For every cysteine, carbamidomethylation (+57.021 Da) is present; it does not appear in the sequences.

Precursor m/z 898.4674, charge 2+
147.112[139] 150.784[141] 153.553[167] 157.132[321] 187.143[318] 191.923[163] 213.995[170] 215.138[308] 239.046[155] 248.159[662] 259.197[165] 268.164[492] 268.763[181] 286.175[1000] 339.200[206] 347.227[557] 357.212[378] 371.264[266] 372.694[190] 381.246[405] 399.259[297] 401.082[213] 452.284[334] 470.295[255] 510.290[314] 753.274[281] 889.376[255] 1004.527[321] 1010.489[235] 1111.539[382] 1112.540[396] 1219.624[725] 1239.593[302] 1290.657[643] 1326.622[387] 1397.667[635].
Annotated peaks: 147.112 is y1, 157.132 is a2, 187.143 is int IT-CO, 215.138 is int IT, 248.159 is y2, 268.164 is b3-H2O, 286.175 is b3, 347.227 is y3, 371.264 is a4, 381.246 is b4-H2O, 399.259 is b4, 452.284 is b5-H2O, 470.295 is b5, 510.290 is y4, 1010.489 is y8, 1111.539 is y9, 1112.540 is y9 isotope, 1239.593 is y10, 1326.622 is y11, 1397.667 is y12
Top candidate: AITIASQTNCP(ox)LYVTK, probability 70%

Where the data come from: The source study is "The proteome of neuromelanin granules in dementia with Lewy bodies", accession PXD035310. The sample analysed here came from Homo sapiens. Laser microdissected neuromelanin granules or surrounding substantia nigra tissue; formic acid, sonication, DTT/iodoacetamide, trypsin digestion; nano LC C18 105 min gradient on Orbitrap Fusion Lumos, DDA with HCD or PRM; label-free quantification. The peptides result from digestion with trypsin. Fragmentation was carried out by HCD, with Orbitrap Fusion Lumos as the instrument.